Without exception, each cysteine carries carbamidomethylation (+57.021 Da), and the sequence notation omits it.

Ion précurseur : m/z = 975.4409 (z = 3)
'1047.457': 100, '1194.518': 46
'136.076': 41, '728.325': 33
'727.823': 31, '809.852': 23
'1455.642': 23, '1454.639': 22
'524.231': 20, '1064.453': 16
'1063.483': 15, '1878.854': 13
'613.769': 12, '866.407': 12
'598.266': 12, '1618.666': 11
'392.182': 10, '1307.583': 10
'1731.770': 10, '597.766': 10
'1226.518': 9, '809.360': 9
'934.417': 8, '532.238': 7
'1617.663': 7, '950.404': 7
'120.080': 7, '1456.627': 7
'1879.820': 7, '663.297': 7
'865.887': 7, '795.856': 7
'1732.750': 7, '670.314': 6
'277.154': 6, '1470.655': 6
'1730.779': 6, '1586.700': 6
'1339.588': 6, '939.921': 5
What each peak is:
m/z 120.080: Imm-F
m/z 136.076: Imm-Y
m/z 277.154: internal-YL
m/z 392.182: internal-YLD
m/z 524.231: y10²⁺
m/z 532.238: b9²⁺
m/z 597.766: y11²⁺
m/z 598.266: y11²⁺ M+1
m/z 613.769: b10²⁺
m/z 663.297: y6
m/z 670.314: b11²⁺
m/z 727.823: b12²⁺
m/z 728.325: b12²⁺ M+1
m/z 809.360: b13²⁺
m/z 865.887: b14²⁺
m/z 934.417: b8
m/z 950.404: y9
m/z 1047.457: y10
m/z 1063.483: b9
m/z 1194.518: y11
m/z 1226.518: b10
m/z 1454.639: b12
m/z 1455.642: b12 M+1
m/z 1470.655: y13
m/z 1730.779: b14
m/z 1731.770: b14 M+1
Rank 1: RLEDGSFEEYLDYLFPDTATDQGDK (0.90)
Chemical formula: C129H186N30O48; Calculated mass: 2923.3036 Da; Error: -0.9 ppm; Bond coverage: 10 of 24; From protein: Pre-mRNA-splicing factor cwf4 (cwf4, P87312); Location: 628-652; Taxon: Schizosaccharomyces pombe; Neutral mass: 2923.301 Da

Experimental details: The sample analysed here came from Schizosaccharomyces pombe. The study asks which proteins associate with the essential fission yeast G-patch protein Cwf28, to place it within the spliceosome. Native Cwf28-containing complexes were isolated by tandem affinity purification from a TAP-tagged strain and identified by LC-MS/MS. Two biological replicates were each measured in technical duplicate, with no control pulldown. Experimental condition: strain: h- cwf28-TAP::KanMX4; genotype: Cwf28 C-terminally TAP-tagged; material: tandem affinity purification eluate from cells; treatment: bait: Cwf28-TAP; medium: YE + 5S, 32 °C; extract: tandem affinity purification, tryptic digest. The peptides come from proteins digested with trypsin. How were the spectra acquired? On LTQ Orbitrap Elite, using HCD.